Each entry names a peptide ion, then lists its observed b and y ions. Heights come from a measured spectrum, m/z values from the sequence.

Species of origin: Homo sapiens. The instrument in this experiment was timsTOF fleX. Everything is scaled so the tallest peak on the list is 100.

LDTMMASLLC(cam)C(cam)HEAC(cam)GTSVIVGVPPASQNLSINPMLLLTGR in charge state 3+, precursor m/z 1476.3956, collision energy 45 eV
900.534	11	y8
961.530	100	y18²⁺
976.484	11	b9
1011.064	15	y19²⁺
1014.576	15	y9
1039.575	17	y20²⁺
1069.446	21	b19²⁺
1089.109	10	y21²⁺
1125.988	19	b20²⁺
1136.515	15	b10
1145.651	12	y22²⁺
1195.185	7	y23²⁺

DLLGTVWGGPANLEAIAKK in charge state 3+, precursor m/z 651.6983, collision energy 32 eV
842.441	22	b8
957.573	100	y9
1054.625	42	y10
1067.552	80	b11
1111.647	20	y11

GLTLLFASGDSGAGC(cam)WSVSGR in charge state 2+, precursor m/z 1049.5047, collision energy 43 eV
908.404	29	y8
975.515	45	b10
979.441	55	y9
1036.463	18	y10
1062.547	100	b11
1119.568	41	b12
1123.495	38	y11
1190.605	20	b13
1238.522	43	y12
1247.627	18	b14

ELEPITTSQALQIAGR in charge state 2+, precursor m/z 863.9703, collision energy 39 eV
856.500	100	y8
943.532	90	y9
999.499	60	b9
1044.580	60	y10
1070.536	81	b10
1145.627	81	y11

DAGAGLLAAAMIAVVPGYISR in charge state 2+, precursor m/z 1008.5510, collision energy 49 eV
598.320	14	b7
740.394	12	b9
791.441	13	y7
811.431	16	b10
890.509	25	y8
942.471	41	b11
961.547	100	y9
1055.555	34	b12
1074.631	36	y10
1126.593	11	b13
1276.708	17	y12

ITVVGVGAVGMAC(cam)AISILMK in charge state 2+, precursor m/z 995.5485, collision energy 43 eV
775.475	39	y7
853.514	71	b10
935.505	87	y8
984.555	46	b11
1006.542	100	y9
1055.592	22	b12
1137.583	41	y10
1194.604	42	y11
1293.673	48	y12

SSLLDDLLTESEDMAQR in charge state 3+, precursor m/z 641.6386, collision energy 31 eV
836.357	71	y7
857.461	18	b8
958.509	89	b9
965.399	100	y8
1066.447	71	y9

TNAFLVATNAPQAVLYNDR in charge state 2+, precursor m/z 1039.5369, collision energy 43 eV
680.336	43	y5
818.441	12	b8
932.484	45	b9
978.500	12	y8
1003.521	100	b10
1075.553	65	y9
1146.590	39	y10

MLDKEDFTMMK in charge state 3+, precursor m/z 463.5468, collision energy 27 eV
901.379	91	y7
980.439	37	b8
1029.474	100	y8
1111.480	86	b9
1144.501	51	y9